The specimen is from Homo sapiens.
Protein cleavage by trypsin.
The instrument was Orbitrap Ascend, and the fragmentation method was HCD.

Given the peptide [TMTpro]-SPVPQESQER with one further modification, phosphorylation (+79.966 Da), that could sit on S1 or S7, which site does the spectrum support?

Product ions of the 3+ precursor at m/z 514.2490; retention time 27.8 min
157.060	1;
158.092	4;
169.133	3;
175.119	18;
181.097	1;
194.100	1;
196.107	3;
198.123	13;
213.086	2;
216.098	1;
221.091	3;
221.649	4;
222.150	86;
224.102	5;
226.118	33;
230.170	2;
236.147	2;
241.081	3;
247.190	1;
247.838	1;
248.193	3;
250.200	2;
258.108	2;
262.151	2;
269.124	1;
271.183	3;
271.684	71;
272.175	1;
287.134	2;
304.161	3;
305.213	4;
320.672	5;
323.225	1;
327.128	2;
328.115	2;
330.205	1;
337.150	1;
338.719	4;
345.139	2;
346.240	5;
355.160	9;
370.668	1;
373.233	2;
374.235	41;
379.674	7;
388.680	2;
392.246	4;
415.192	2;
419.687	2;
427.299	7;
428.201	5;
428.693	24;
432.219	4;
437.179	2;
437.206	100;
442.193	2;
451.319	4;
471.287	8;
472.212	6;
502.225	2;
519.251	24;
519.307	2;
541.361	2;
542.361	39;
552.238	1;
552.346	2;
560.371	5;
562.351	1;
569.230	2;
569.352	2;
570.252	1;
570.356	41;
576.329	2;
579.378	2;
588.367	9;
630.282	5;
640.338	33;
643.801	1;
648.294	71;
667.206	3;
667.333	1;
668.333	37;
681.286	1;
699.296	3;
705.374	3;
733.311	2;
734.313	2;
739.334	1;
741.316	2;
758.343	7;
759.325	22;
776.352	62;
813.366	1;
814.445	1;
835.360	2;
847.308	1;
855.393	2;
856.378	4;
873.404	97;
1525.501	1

The modification lies on S1, hence [TMTpro]-S[Phospho]PVPQESQER. The signal assigned to y(7)^2+ at 437.206, y(5) at 648.294 and y(7) at 873.404 is compatible with S1 and not with S7.

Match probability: 0.99
Ions assigned:
158.092 y(1)-17
175.119 y(1)
198.123 int(PQ-28)
216.098 int(SQ)
226.118 int(PQ)
258.108 int(QE)
287.134 y(2)-17
304.161 y(2)
305.213 intact tag
327.128 int(QES-18)
337.150 int(PQE-18)
345.139 int(QES)
355.160 int(PQE)
379.674 y(6)-18^2+
388.680 y(6)^2+
415.192 y(3)-17
428.201 y(7)-18^2+
428.693 y(7)-17^2+
432.219 y(3)
437.206 y(7)^2+
442.193 int(PQES)
471.287 b(2)-98
472.212 b(1)
502.225 y(4)-17
519.251 y(4)
570.252 int(PQESQ)
570.356 b(3)-98
630.282 y(5)-18
640.338 a(3)
648.294 y(5)
668.333 b(3)
699.296 int(PQESQE)
758.343 y(6)-18
759.325 y(6)-17
776.352 y(6)
855.393 y(7)-18
856.378 y(7)-17
873.404 y(7)